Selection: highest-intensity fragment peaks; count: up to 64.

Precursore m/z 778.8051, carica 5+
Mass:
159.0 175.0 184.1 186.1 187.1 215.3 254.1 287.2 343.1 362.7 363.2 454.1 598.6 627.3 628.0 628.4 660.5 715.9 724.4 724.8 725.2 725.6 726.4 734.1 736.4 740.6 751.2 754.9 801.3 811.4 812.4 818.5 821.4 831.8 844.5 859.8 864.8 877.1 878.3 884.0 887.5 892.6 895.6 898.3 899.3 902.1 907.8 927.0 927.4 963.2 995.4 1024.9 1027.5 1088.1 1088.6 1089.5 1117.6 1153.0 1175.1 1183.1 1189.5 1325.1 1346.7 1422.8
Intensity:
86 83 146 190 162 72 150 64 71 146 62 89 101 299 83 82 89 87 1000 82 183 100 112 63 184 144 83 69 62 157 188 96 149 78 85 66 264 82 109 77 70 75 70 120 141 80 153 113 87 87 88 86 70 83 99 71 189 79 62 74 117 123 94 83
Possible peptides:
1) ITGKPIKLTQVEHRIGFEWNEDGAGTNSSPGVQPAR, probability 0.90
Theoretical neutral mass: 3888.9871 Da; Backbone bonds with an ion: 12 of 35; Residues the ladder does not order: I1-T2, G3-R14, I15-E18, E21-G23, A24-N27, G31-Q33, P34-A35
Annotated peaks: {"imm. W": 159.0, "y1": 175.0, "b2": 215.3, "b3-H2O": 254.1, "y3": 343.1, "y7 2+": 362.7, "y6": 627.3, "y7": 724.4, "b14 2+": 801.3, "y8": 811.4, "b23 3+": 884.0, "y9": 898.3, "y10-NH3": 995.4, "b18 2+": 1024.9, "b28 3+": 1027.5, "y21 2+ or b30 3+": 1088.6, "b19 2+": 1117.6, "b20 2+": 1175.1, "b23 2+": 1325.1}

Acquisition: The digesting enzyme was trypsin. MS2 fragmentation method: HCD. Expect fragment mass errors of up to 0.5 m/z.